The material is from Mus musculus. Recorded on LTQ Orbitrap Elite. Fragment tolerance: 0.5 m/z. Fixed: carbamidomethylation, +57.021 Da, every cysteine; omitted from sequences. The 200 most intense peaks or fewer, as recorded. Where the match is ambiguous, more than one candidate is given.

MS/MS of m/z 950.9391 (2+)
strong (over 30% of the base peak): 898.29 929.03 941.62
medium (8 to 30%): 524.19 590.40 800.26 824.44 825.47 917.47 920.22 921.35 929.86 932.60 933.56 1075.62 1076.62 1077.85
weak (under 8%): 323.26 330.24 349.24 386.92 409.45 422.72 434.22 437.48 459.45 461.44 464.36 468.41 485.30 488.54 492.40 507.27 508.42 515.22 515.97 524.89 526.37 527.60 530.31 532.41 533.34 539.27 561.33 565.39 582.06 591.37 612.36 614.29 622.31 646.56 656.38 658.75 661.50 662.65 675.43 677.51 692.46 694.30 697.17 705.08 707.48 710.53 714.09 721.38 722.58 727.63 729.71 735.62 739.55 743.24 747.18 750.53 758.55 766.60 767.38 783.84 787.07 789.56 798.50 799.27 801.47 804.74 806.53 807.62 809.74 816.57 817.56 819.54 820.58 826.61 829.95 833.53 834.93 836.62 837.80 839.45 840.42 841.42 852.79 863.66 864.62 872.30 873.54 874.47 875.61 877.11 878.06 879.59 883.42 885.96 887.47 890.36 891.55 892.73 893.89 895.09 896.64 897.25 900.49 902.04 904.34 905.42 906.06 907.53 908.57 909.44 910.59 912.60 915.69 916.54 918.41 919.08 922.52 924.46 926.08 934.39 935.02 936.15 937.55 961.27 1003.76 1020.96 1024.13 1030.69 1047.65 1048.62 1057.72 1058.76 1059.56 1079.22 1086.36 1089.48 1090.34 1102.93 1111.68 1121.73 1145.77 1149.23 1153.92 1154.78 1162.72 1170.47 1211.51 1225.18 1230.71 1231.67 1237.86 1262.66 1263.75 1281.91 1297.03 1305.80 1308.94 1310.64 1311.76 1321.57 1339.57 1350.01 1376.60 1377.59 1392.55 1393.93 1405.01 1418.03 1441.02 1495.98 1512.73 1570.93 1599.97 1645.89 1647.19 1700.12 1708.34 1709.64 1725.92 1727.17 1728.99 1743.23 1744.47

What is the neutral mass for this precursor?
The calculation (m/z − 1.00728) × 2 returns 1899.864 Da.

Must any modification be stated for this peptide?
No, there is none to report.

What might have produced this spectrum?
TGGLYSCDITSRGPCTR - very high, 99%

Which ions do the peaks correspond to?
{"533.34": "y4", "590.40": "y5", "1047.65": "y9", "524.19": "y9 2+", "492.40": "b5", "1311.76": "b12", "916.54": "y8-H2O", "917.47": "y8-NH3", "464.36": "a5", "941.62": "precursor-H2O 2+", "591.37": "y5 iso1", "918.41": "y8-NH3 iso1", "1048.62": "y9 iso1"}